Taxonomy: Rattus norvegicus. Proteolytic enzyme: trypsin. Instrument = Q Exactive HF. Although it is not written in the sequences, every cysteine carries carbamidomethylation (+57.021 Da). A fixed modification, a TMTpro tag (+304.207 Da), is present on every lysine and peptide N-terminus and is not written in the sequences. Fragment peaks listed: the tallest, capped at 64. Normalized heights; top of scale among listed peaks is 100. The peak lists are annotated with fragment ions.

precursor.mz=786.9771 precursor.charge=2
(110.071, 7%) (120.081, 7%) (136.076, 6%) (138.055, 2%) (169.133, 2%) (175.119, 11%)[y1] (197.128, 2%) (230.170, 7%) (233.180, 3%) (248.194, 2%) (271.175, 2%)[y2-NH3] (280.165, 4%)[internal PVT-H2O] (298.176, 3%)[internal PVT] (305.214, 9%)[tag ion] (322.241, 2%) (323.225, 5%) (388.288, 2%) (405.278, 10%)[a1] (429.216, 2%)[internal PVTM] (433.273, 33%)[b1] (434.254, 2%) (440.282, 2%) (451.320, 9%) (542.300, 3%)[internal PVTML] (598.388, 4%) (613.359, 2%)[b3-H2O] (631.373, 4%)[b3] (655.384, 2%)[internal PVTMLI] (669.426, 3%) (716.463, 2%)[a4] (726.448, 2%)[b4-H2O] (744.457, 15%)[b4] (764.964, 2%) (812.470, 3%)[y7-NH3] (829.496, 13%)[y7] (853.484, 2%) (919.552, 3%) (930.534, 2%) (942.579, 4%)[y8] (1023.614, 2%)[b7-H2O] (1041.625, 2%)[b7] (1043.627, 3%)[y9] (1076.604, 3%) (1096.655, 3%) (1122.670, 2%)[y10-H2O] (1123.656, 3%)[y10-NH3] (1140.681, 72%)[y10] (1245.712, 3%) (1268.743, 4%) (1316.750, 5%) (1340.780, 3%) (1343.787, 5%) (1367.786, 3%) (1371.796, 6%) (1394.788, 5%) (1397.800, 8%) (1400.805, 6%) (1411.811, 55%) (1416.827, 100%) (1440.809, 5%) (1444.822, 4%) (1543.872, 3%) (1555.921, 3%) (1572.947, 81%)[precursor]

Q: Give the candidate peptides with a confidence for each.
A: QPTLPVTMLIR
Estimated probability: 99%

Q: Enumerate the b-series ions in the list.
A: b1, b3, b4 and b7.